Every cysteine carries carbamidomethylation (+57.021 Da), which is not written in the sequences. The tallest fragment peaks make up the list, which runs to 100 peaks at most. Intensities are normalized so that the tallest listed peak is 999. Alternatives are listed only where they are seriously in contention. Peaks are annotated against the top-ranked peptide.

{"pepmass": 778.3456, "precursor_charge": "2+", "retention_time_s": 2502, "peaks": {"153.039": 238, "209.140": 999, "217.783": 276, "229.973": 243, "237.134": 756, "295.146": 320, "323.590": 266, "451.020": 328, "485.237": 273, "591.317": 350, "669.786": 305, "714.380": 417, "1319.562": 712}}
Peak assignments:
- 591.317: y5
- 1319.562: y11
- 237.134: b2
- 669.786: b11²⁺
- 209.140: a2
Ranked matches:
1. HVMEDSEHPEFAK (prob. 90%)
Monoisotopic mass: 1554.6773 Da
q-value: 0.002
Protein: 3-isopropylmalate dehydratase small subunit (leuD, O67399)
Protein's organism: Aquifex aeolicus
Observed mass: 1554.677 Da

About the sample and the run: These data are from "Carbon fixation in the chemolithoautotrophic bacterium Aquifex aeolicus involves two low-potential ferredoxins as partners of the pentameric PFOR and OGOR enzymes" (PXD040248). Derived from Aquifex aeolicus. Recorded for this sample: strain: VF5; material: cells; medium: SME mineral medium with thiosulfate under H2/CO2; time: late exponential phase; extract: total protein extract (5% SDS), S-Trap digestion. Digestion protease: trypsin. Instrument = Q Exactive; fragmentation = HCD.